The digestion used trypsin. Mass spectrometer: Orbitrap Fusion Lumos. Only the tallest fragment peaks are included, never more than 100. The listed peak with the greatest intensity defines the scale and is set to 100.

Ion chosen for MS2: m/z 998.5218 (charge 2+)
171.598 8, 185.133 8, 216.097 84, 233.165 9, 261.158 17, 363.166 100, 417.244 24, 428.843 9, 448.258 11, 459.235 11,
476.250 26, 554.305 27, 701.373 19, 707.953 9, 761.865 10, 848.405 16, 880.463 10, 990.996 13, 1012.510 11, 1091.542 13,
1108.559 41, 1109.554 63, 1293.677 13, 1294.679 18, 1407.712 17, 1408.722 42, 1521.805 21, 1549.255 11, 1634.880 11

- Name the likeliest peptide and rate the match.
    SQFLINGKPFYFHGVNK [99%]

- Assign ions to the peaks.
  216.10 = b2, 261.16 = y2, 363.17 = b3, 417.24 = y4, 448.26 = a4, 476.25 = b4, 554.31 = y5, 701.37 = y6, 1091.54 = y9-NH3, 1108.56 = y9, 1293.68 = y11, 1294.68 = y11 isotope, 1407.71 = y12

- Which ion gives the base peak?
  The peak at m/z 363.166 is assigned to b3, which represents the first 3 residues (SQF), charge 1+.

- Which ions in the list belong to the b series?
  b2, b3 and b4.